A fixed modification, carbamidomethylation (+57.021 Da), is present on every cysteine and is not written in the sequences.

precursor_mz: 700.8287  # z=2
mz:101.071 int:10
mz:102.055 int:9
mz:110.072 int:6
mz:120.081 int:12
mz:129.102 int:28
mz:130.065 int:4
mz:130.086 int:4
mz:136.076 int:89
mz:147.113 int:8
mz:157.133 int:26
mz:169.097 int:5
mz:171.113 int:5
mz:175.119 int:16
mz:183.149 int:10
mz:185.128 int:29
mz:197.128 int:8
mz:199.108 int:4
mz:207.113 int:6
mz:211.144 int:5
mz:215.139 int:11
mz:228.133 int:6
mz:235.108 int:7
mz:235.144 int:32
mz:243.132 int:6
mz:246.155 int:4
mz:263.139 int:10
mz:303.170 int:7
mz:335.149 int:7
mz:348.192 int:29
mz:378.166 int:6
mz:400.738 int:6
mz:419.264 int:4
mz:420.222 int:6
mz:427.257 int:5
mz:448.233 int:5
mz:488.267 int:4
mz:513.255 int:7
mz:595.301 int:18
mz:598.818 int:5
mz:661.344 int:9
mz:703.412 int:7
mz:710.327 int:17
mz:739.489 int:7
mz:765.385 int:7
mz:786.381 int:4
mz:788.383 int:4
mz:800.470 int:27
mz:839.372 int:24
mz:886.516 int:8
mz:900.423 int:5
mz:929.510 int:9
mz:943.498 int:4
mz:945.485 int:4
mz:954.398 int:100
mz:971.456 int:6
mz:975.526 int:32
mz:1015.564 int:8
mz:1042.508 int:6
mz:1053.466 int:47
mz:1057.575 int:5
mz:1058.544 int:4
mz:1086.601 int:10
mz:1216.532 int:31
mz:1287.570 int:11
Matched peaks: y1 +R 175.12; y2 +C 335.15; y3 +L 448.23; y4 +F 595.30; y5 +D 710.33; y6 +E 839.37; y7 +D 954.40; y8 +V 1053.47; y9 +Y 1216.53; y10 +A 1287.57; b2 +LA 185.13; b3 +Y 348.19; a2 157.13; AY-CO internal 207.11; AY internal 235.11; YV-CO internal 235.14; YV internal 263.14; YVD internal 378.17; Imm-E 102.06; Imm-F 120.08; Imm-Y 136.08
Peptide candidates:
1. LAYVDEDFLCR (99%)
Chemical formula: C62H93N15O20S
Calculated mass: 1399.6442 Da
Mass error: -1.0 ppm
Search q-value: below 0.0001
Order not fixed by the main ion series: none
Further peaks fit a co-eluting peptide: DKAGWVENAAQEPALVAAMK/3 at m/z 700.36, with y1 147.11; y7 703.41; b7 786.38; y8 800.47; b8 900.42; y9 929.51; b9 971.46; y10 1057.58

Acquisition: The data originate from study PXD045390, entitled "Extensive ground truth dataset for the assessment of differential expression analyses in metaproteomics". Cleavage enzyme: trypsin. The spectra come from Orbitrap Exploris 480, and fragmentation was by HCD.